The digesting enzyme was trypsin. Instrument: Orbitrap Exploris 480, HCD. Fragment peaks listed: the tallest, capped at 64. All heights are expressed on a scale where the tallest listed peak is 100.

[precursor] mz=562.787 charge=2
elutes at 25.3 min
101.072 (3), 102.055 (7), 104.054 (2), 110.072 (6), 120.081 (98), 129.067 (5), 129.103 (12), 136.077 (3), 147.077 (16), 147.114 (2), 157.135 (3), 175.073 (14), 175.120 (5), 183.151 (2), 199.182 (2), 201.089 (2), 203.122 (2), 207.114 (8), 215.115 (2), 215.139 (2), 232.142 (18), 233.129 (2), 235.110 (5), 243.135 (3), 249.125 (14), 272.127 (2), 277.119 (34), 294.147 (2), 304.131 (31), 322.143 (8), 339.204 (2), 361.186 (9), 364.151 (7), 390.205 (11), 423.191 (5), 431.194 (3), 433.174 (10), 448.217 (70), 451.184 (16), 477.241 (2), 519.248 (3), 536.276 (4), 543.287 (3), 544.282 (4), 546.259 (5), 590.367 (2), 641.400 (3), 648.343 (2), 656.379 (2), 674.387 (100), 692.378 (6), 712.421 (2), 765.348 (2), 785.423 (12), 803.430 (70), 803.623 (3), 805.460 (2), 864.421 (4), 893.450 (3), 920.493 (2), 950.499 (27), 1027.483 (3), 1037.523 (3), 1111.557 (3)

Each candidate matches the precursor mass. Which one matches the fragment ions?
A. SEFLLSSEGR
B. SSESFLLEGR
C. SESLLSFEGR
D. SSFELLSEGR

The peptide is SSFELLSEGR (D). Series b and y, matched ions: 8 for A, 6 for B, 4 for C and 11 for D.

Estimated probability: 0.99
Interpreted peaks: imm(E) (102.06); imm(F) (120.08); a2 (147.08); b2 (175.07); y1 (175.12); internal SF-CO (207.11); y2-NH3 (215.12); internal EL-CO (215.14); y2 (232.14); internal SF (235.11); internal EL (243.14); internal FE-CO (249.13); internal FE (277.12); a3 (294.15); b3-H2O (304.13); b3 (322.14); y3 (361.19); internal SFE (364.15); internal FEL (390.21); a4 (423.19); y4-NH3 (431.19); b4-H2O (433.17); y4 (448.22); b4 (451.18); internal SFEL (477.24); y5-H2O (543.29); b5-H2O (546.26); y6-H2O (656.38); y6 (674.39); y7-H2O (785.42); y7 (803.43); y8 (950.50); y9 (1037.52)
Probable co-eluting peptide: IKKEAAIAEAIAFKETEMQK, 4+, precursor 563.06. Ions: y1 (147.11); b6 (641.40); y6 (765.35); y7 (893.45); y9 (1111.56)